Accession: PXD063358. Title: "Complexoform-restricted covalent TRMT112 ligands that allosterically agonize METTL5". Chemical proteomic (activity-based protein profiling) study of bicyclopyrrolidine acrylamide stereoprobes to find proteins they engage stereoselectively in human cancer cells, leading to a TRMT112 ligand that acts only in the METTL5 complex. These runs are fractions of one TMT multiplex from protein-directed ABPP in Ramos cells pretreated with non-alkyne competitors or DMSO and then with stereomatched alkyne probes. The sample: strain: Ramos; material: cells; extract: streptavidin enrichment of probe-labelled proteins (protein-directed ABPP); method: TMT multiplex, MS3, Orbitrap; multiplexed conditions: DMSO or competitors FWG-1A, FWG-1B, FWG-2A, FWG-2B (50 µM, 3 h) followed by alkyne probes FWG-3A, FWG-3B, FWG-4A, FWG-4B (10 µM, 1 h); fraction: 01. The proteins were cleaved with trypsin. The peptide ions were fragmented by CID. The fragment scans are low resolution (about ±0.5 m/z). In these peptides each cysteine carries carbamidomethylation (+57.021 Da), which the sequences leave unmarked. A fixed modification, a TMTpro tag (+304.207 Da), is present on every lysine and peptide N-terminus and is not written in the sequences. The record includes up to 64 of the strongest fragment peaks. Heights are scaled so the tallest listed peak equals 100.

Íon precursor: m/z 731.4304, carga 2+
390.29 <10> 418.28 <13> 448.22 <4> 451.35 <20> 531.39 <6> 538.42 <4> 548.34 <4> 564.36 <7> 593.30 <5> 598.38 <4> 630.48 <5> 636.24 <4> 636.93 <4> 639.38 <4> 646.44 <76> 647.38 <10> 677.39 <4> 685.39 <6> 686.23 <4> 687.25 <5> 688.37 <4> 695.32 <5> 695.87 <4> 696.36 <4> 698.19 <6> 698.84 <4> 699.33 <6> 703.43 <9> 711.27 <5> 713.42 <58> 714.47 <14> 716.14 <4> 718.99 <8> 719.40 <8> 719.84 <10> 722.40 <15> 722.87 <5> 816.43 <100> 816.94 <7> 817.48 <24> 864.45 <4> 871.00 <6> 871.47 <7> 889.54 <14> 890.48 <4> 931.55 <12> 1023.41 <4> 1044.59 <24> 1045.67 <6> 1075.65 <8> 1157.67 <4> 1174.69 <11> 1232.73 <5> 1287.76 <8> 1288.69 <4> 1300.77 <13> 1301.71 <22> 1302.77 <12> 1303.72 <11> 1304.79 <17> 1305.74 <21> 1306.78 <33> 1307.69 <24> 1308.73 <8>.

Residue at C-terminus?
The residue is arginine (R).

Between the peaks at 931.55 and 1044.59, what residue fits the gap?
Peak-to-peak difference 113.04; matches leucine or isoleucine (L/I), residue mass 113.08.

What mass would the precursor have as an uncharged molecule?
1460.846 Da, obtained as 2 × (m/z − 1.00728).

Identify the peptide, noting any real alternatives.
LLDGWWVIR
Match confidence: 0.99

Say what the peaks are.
a1 at 390.29, b1 at 418.28, b2 at 531.39, b3 at 646.44, b3 M+1 at 647.38, b4-H2O at 685.39, b4 at 703.43, precursor-H2O(2+) at 722.40, y6 at 816.43, b5-H2O at 871.47, b5 at 889.54, b5 M+1 at 890.48, y7 at 931.55, y8 at 1044.59, y8 M+1 at 1045.67, b6 at 1075.65, b7 at 1174.69, b8 at 1287.76, b8 M+1 at 1288.69

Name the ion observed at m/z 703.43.
m/z 703.43 = b4; the first 4 residues (LLDG), charge 1+.

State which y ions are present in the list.
y6, y7 and y8.